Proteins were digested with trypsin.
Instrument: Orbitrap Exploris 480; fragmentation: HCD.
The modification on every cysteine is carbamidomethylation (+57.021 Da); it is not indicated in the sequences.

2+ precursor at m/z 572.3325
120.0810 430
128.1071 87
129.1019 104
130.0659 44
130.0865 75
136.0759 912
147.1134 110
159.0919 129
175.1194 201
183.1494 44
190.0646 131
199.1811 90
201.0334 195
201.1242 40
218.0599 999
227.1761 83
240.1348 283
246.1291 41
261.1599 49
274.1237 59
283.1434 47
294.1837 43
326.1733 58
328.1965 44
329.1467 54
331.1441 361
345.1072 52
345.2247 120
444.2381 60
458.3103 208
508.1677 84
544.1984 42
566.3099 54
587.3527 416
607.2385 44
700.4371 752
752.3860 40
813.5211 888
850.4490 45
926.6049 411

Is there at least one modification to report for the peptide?
No, none.

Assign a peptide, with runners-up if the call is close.
GCILIELGLR
Chance of being right: 99%

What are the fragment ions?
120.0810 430 unknown
128.1071 87 unknown
129.1019 104 unknown
130.0659 44 unknown
130.0865 75 unknown
136.0759 912 unknown
147.1134 110 unknown
159.0919 129 unknown
175.1194 201 y1+
183.1494 44 unknown
190.0646 131 a2+
199.1811 90 int. IL-CO
201.0334 195 unknown
201.1242 40 unknown
218.0599 999 b2+
227.1761 83 int. IL
240.1348 283 unknown
246.1291 41 int. CI-CO
261.1599 49 unknown
274.1237 59 int. CI
283.1434 47 unknown
294.1837 43 unknown
326.1733 58 unknown
328.1965 44 y3-NH3+
329.1467 54 unknown
331.1441 361 b3+
345.1072 52 unknown
345.2247 120 y3+
444.2381 60 unknown
458.3103 208 y4+
508.1677 84 unknown
544.1984 42 unknown
566.3099 54 unknown
587.3527 416 y5+
607.2385 44 unknown
700.4371 752 y6+
752.3860 40 unknown
813.5211 888 y7+
850.4490 45 unknown
926.6049 411 y8+